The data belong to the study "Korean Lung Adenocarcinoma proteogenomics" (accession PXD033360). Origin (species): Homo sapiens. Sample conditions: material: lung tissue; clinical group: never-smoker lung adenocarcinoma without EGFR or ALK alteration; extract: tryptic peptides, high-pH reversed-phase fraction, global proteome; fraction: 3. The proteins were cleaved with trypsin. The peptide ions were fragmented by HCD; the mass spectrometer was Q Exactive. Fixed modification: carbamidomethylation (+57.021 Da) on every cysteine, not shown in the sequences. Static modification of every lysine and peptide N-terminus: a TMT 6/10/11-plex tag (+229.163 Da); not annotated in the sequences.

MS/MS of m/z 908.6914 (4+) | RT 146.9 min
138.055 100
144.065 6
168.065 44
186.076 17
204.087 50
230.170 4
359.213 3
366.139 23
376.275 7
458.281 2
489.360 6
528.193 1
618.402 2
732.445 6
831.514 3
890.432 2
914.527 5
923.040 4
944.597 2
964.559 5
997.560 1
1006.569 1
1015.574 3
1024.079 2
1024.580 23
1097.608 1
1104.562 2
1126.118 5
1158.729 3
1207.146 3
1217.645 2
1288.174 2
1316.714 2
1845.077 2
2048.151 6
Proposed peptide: EVNDTLLVNELK with an N-glycan of about 1785 Da, composition not settled, taking the precursor as the M+2 isotope peak - 90%
Interpreted peaks:
| m/z | ion |
|---|---|
| 138.06 | oxonium HexNAc fragment |
| 144.07 | oxonium HexNAc fragment |
| 168.07 | oxonium HexNAc-2H2O |
| 186.08 | oxonium HexNAc-H2O |
| 204.09 | oxonium HexNAc |
| 230.17 | whole tag |
| 359.21 | b1 |
| 366.14 | oxonium HexHexNAc |
| 376.28 | y1 |
| 458.28 | b2 |
| 489.36 | y2 |
| 528.19 | oxonium Hex2HexNAc |
| 618.40 | y3 |
| 732.45 | y4 |
| 831.51 | y5 |
| 923.04 | Y0^2+ |
| 944.60 | y6 |
| 1024.58 | Y1^2+ |
| 1126.12 | Y2^2+ |
| 1158.73 | y8 |
| 1207.15 | Y3^2+ |
| 1288.17 | Y4^2+ |
| 1845.08 | Y0 |
| 2048.15 | Y1 |